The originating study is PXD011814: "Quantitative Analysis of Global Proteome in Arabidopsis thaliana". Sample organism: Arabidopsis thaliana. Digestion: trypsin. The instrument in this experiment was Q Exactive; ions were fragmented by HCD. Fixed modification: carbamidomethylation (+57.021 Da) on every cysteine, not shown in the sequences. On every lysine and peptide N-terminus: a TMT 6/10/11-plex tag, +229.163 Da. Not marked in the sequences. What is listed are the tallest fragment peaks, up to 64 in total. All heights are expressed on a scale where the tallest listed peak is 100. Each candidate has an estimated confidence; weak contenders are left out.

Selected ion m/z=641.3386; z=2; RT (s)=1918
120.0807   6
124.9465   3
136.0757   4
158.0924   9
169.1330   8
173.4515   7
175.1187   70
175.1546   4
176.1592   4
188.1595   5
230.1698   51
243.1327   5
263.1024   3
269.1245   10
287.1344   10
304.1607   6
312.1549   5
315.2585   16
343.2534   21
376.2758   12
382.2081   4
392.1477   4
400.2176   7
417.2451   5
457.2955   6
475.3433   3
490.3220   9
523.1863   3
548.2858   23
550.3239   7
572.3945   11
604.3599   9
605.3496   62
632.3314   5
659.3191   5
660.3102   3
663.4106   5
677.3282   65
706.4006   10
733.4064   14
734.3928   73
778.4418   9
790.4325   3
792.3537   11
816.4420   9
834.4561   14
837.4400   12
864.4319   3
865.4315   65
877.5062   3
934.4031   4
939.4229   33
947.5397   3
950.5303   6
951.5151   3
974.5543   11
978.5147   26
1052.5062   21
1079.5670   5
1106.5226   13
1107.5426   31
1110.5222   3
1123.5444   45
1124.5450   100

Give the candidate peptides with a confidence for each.
LFDEMLER
ID confidence: firm

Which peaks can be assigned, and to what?
imm. F	120.0807
y1-NH3	158.0924
y1	175.1187
cleaved tag	230.1698
internal-LE	243.1327
internal-FD	263.1024
y2-NH3	287.1344
y2	304.1607
a1	315.2585
b1	343.2534
internal-FDE	392.1477
y3-NH3	400.2176
y3	417.2451
b2	490.3220
internal-FDEM	523.1863
y4	548.2858
b3	605.3496
parent-H2O++	632.3314
y5-H2O	659.3191
y5	677.3282
a4	706.4006
b4	734.3928
y6	792.3537
a5	837.4400
b5	865.4315
y7	939.4229
b6	978.5147

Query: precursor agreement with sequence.
m/z (calc) = 641.3392; error = -0.9 ppm.

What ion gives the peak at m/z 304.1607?
Ion y2 is the peak at m/z 304.1607: the last 2 residues (ER), charge 1+.